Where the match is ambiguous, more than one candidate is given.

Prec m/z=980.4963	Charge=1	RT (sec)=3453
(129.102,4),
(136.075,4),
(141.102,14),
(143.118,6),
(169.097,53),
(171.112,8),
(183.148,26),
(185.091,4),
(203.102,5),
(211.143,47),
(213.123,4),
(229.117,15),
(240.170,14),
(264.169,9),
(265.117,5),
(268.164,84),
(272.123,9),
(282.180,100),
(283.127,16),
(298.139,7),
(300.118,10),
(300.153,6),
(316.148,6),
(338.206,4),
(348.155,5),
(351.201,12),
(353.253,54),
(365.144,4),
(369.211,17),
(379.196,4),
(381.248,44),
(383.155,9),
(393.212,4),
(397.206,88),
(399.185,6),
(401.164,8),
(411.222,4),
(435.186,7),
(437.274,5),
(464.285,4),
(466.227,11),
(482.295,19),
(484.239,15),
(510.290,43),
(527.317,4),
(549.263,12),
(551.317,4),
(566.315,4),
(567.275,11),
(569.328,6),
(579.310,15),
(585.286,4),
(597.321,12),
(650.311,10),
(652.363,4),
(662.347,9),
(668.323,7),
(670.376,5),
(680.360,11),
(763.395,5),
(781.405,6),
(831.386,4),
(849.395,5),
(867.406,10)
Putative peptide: LPAVESTTY (prob. 99%)
Mods: none
Molecular formula: C44H69N9O16
Monoisotopic mass: 979.4862 Da
Matched intensity: 65%
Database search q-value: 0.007
Protein: Mediator of RNA polymerase II transcription subunit 25 (MED25, Q71SY5)
Residues: 153-161
Measured neutral mass: 979.489 Da
Residues the ladder does not order: T8-Y9
Fragment ions: 136.075 immonium Y; 183.148 a2; 211.143 b2; 265.117 y2-H2O; 268.164 internal-PAV; 282.180 b3; 283.127 y2; 298.139 internal-VES-H2O; 300.153 internal-AVE; 316.148 internal-VES; 353.253 a4; 381.248 b4; 397.206 internal-PAVE; 482.295 a5; 484.239 internal-PAVES; 510.290 b5; 569.328 a6; 579.310 b6-H2O; 585.286 internal-PAVEST; 597.321 b6; 680.360 b7-H2O; 781.405 b8-H2O; 849.395 y8-H2O; 867.406 y8

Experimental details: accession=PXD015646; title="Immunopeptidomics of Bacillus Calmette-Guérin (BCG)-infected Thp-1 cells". The sample: organism: Homo sapiens infected with Mycobacterium bovis BCG; strain: THP-1; material: macrophage-like cells (PMA-differentiated); treatment: infection with BCG-GFP; extract: HLA class I-bound peptides (W6/32 immunoprecipitation); fraction: pooled even HPLC fractions. The workflow contained no protease digestion step. Acquired on Orbitrap Fusion Lumos.